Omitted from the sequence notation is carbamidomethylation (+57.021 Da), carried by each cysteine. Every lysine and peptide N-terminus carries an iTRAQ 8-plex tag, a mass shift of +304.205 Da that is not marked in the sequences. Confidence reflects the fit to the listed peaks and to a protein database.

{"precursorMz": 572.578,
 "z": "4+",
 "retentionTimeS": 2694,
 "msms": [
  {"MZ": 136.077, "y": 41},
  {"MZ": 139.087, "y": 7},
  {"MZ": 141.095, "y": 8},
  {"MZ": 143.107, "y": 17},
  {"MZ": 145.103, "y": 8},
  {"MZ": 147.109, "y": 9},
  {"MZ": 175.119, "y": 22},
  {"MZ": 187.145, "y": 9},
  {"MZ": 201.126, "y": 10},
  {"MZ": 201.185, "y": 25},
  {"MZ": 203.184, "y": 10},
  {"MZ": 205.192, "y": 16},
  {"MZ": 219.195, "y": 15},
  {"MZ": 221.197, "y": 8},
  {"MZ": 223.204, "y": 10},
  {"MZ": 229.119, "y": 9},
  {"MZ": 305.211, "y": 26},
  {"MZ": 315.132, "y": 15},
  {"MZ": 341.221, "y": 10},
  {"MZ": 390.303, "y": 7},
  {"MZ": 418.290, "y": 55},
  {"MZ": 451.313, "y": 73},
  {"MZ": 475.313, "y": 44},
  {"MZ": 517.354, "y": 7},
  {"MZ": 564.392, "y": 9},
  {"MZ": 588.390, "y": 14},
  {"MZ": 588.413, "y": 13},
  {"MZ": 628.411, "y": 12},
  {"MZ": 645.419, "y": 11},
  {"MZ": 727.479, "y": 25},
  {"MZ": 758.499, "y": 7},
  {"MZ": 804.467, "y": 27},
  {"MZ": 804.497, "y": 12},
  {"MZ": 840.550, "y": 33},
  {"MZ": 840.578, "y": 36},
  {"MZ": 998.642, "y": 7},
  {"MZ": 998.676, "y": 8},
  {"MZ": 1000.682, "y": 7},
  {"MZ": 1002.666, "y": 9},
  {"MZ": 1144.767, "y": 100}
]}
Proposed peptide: LGLTDINEAYVETLK, probability 0.90
Share of listed intensity explained: 37%
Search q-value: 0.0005
Protein: Cysteine protease (ATG4B, A0ABI7X2D3)
Species: Felis catus
Observed mass: 2286.283 Da
Labelled peaks: y1 = 451.313; y2 = 564.392; b1 = 418.290; b2 = 475.313; b3 = 588.390; b5 = 804.467; a1 = 390.303; imm(Y) = 136.077; tag ion = 305.211

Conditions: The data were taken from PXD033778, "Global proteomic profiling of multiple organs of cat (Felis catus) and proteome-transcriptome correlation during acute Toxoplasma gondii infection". Organism of origin: Felis catus. Sample details: time: 7 days post-infection. Proteins were subjected to digestion with trypsin. The instrument in this experiment was TripleTOF 5600.